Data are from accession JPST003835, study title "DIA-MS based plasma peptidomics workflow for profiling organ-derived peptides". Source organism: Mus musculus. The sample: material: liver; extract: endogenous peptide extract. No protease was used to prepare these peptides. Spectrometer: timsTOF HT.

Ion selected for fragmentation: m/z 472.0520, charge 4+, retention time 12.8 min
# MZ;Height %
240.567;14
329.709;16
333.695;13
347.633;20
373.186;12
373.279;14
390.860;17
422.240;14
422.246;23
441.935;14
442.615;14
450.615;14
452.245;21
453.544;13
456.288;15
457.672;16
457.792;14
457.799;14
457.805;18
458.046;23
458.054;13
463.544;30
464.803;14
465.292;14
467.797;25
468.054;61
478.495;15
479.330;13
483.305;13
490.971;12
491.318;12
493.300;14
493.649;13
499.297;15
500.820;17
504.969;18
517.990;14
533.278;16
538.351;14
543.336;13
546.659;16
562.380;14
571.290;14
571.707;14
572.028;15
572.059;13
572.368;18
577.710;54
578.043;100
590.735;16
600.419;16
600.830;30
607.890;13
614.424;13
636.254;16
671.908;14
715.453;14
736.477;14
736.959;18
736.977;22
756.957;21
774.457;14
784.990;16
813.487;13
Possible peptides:
- GPTQRFIKKKSIQIIK, highly likely, 85%
Mods: none
Calculated mass: 1884.1673 Da
Intensity explained: 26%
Bonds covered: 6 of 15
Peak identities:
y3 373.279
y15^4 457.792
y15^4 isotope 458.046
precursor-NH3^4 467.797
y8^2 479.330
b13^3 504.969
y14^3 577.710
y14^3 isotope 578.043
y5 614.424
b13^2 756.957
b14^2 813.487